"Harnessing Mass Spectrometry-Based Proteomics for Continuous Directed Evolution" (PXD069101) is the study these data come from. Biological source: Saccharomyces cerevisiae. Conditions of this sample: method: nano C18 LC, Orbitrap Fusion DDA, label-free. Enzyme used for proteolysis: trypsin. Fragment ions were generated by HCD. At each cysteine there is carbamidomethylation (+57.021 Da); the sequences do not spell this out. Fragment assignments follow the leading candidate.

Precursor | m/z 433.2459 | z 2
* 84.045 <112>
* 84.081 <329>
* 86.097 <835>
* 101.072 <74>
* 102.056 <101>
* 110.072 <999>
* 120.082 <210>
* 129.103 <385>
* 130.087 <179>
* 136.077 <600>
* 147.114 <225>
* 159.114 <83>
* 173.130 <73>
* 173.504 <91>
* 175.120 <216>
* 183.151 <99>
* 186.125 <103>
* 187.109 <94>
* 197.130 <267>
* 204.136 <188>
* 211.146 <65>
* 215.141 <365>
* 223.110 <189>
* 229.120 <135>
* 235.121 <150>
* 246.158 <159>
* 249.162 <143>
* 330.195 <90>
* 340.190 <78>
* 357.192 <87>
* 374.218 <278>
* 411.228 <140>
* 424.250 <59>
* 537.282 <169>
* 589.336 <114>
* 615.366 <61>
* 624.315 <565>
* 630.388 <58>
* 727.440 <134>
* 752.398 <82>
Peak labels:
* 147.114 = y1
* 589.336 = y5
* 752.398 = y6
* 129.103 = y1-H2O
* 130.087 = y1-NH3
* 249.162 = a2
* 84.045 = Imm-Q-NH3
* 84.081 = Imm-K-NH3
* 86.097 = Imm-L/I
* 101.072 = Imm-Q
* 136.077 = Imm-Y
Best candidate: IYLNQSK
Match confidence: fairly high
Other possibilities: n/a
Modified residues: none; Chemical formula: C39H64N10O12; Calculated monoisotopic mass: 864.4705 Da; Precursor mass error: +7.8 ppm; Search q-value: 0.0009; Taxon: Saccharomyces cerevisiae; Order not fixed by the main ion series: L3-S6